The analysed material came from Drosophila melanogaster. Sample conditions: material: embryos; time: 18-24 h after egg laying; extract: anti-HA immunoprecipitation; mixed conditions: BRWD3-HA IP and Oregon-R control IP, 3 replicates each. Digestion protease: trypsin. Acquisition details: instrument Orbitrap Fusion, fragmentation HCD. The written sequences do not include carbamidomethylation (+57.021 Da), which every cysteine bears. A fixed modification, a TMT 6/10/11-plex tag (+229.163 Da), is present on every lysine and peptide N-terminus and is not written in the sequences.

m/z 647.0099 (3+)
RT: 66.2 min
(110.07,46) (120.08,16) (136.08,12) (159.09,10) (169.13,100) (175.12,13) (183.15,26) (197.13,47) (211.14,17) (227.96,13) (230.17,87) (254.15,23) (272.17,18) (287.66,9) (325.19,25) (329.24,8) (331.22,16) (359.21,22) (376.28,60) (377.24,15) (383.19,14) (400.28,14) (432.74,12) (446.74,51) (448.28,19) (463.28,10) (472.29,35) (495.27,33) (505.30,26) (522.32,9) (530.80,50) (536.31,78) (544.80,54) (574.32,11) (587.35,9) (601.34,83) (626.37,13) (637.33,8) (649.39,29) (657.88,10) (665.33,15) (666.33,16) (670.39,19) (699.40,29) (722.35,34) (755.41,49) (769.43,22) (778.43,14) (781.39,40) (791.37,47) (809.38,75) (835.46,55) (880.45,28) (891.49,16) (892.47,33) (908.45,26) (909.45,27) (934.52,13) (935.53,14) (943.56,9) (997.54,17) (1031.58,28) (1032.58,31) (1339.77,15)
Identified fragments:
376.28 → y1+
536.31 → y2+
649.39 → y3+
778.43 → y4+
835.46 → y5+
934.52 → y6+
1031.58 → y7+
377.24 → b1+
448.28 → b2+
505.30 → b3+
665.33 → b4+
722.35 → b5+
809.38 → b6+
908.45 → b7+
791.37 → b6-H2O+
637.33 → a4+
781.39 → a6+
880.45 → a7+
254.15 → internal PVG
383.19 → internal PVGE
120.08 → imm F
230.17 → intact tag
909.45 → b7+ 13C
935.53 → y6+ 13C
1032.58 → y7+ 13C
Ranking:
- FAGCGSVPVGELCK, 0.99
Intensity explained: 45%
Bond coverage: 13 of 13
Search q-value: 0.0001
Neutral mass: 1938.008 Da